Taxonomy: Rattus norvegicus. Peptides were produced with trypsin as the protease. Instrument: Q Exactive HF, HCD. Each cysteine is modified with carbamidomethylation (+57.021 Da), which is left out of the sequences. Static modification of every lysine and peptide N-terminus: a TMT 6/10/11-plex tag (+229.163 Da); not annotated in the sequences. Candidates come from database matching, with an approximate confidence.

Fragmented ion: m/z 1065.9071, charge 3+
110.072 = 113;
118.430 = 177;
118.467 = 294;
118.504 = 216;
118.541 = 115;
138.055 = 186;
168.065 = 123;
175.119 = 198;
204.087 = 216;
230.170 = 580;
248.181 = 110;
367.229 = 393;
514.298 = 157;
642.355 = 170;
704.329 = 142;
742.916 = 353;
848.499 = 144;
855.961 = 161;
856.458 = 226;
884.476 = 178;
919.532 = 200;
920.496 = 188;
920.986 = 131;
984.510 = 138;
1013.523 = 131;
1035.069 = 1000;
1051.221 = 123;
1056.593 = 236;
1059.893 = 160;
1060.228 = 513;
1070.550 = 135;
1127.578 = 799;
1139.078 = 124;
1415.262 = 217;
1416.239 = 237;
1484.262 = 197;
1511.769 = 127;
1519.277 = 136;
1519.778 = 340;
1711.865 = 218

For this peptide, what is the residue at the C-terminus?
R (arginine).

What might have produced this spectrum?
HFQLEQDKPEEQTAHAFVNVLTR (99%)

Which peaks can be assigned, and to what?
y(16)(2+) (1035.07); b(7) (1127.58); whole tag (230.17); precursor-NH3(3+) (1060.23); b(1) (367.23); b(8)(2+) (742.92); y(9) (1056.59); b(10)(2+) isotope (856.46); y(15) (1711.87); y(8) (919.53); y(1) (175.12); b(11)(2+) (920.50); b(5) (884.48); b(3) (642.36); b(10)(2+) (855.96); precursor-H2O(3+) (1059.89); b(2) (514.30); y(7) (848.50); b(12)(2+) (984.51); b(14)(2+) (1070.55); b(15)(2+) (1139.08); imm(H) (110.07)

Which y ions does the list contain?
y1, y7, y8, y9, y15 and y16.